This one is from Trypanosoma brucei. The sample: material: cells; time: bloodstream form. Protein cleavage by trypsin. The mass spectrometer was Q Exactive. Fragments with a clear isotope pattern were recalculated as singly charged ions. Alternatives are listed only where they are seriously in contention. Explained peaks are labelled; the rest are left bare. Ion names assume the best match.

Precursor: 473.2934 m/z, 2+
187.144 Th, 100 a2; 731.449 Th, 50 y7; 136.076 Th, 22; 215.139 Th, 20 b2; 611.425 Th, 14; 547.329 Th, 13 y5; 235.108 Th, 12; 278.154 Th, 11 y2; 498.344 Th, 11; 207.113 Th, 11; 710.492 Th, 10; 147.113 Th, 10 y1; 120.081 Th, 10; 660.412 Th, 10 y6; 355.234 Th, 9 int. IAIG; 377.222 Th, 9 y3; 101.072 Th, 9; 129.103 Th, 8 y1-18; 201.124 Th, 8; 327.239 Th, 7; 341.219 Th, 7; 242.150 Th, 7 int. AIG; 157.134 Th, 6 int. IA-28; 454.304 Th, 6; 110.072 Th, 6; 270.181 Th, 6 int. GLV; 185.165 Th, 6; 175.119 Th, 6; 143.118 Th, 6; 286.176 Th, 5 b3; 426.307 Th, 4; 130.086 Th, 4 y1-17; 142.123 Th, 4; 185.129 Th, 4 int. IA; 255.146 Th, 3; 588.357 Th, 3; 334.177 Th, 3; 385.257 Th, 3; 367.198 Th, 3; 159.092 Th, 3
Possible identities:
* TIAIGLVMK (very strong)
Modified residues: none
Precursor mass error: -0.7 ppm
Intensity explained: 61%
Bonds covered: 6 of 8
Protein match: Eukaryotic release factor 3, putative (Tb11.02.4030, Q385F3)
Measured neutral mass: 944.572 Da
Order not fixed by the main ion series: T1-I2, G5-L6